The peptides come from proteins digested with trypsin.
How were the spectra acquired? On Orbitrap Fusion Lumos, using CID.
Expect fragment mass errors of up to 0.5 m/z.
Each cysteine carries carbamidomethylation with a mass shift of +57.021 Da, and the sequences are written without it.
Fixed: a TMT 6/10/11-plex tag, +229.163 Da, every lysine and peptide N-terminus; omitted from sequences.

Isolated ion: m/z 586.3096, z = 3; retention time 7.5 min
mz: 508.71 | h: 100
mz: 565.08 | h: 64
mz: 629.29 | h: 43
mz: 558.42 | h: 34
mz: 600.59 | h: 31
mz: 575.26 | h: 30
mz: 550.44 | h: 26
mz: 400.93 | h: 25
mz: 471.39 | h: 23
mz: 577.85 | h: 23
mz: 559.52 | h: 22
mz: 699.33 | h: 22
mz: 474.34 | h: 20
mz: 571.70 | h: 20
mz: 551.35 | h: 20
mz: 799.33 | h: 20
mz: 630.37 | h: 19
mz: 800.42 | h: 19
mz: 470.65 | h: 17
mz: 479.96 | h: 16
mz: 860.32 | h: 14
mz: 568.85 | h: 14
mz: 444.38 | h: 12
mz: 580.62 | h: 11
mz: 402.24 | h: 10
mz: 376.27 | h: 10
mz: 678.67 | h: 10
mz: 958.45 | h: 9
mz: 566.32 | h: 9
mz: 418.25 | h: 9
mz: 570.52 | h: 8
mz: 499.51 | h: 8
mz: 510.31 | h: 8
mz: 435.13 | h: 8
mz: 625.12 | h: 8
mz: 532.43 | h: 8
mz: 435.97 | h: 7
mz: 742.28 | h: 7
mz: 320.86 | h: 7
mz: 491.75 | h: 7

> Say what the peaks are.
y3 +INR at 402.24, y5 +GV at 558.42, y6 +A at 629.29, y7 +L at 742.28, y8 +G at 799.33, y12 2+ at 625.12, b4 2+ at 320.86, b6 2+ +CS at 444.38, b7 +A at 958.45, b7 2+ at 479.96, b8 2+ +G at 508.71, b9 2+ +L at 565.08, b10 2+ +A at 600.59, b12 2+ +GV at 678.67, y11-H2O 2+ at 550.44, b8-H2O 2+ at 499.51, precursor-H2O 3+ at 580.62, y6 M+1 at 630.37

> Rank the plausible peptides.
AAHMCSAGLAGVINR, probability 0.99

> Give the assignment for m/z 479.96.
At m/z 479.96: b7 2+, corresponding to the first 7 residues (AAHMCSA), charge 2+.

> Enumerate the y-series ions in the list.
y3, y5, y6, y7, y8 and y12.